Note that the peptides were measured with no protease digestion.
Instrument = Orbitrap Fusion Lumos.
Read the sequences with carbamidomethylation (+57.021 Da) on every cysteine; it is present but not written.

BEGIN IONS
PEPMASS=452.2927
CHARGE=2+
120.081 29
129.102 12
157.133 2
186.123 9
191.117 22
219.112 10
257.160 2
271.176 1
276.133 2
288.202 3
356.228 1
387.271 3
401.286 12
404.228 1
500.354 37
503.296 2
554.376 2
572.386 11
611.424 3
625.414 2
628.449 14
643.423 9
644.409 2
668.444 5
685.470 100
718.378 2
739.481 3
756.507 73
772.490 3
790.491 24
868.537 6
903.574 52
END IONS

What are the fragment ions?
120.081 [imm F]; 186.123 [internal-GK]; 191.117 [a2]; 219.112 [b2]; 257.160 [internal-AGK]; 271.176 [y2-NH3]; 276.133 [b3]; 288.202 [y2]; 356.228 [internal-AGKV]; 401.286 [y3]; 404.228 [b4]; 500.354 [y4]; 503.296 [b5]; 611.424 [y5-NH3]; 628.449 [y5]; 668.444 [y6-NH3]; 685.470 [y6]; 739.481 [y7-NH3]; 756.507 [y7]; 903.574 [parent]

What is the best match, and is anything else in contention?
FAGKVLRL 99%

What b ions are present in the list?
b2, b3, b4 and b5.

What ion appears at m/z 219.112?
m/z 219.112 is assigned as b2, that is, the first 2 residues (FA), charge 1+.

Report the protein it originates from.
Ubiquitin-associated domain-containing protein 1 (UBAC1, Q9BSL1, Homo sapiens), residues 9 to 16.

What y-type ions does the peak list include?
y2, y3, y4, y5, y6 and y7.